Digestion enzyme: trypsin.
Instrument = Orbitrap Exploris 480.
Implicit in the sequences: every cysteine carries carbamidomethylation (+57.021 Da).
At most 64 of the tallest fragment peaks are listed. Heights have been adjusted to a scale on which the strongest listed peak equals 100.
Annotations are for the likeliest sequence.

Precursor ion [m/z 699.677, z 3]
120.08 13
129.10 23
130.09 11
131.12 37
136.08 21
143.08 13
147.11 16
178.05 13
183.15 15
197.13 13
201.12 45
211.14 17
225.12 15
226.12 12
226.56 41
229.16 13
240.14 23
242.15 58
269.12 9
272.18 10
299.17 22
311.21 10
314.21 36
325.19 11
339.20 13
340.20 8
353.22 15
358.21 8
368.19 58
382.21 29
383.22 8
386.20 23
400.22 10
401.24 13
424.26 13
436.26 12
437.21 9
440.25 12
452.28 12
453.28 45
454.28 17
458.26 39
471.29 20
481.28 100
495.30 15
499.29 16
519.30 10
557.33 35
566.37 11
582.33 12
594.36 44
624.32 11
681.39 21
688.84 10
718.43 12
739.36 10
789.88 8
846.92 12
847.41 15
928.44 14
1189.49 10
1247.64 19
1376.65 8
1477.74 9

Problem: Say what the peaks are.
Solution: 242.15 (b2), 129.10 (y1-H2O), 136.08 (Imm-Y), 1247.64 (y11), 147.11 (y1), 225.12 (b2-NH3), 928.44 (y16²⁺), 718.43 (y6), 846.92 (y15²⁺), 130.09 (y1-NH3), 624.32 (y11²⁺), 688.84 (y12²⁺), 739.36 (y13²⁺), 519.30 (y4), 1477.74 (y13), 789.88 (y14²⁺), 1376.65 (y12)

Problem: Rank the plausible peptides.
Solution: LQYNTTEGDDELAKQMIK
Estimated probability: 0.99
Next best: none

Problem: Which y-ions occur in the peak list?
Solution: y1, y4, y6, y11, y12, y13, y14, y15 and y16.

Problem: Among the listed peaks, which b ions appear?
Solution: b2.

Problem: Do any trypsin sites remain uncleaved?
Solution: Number missed: 1, directly after K14.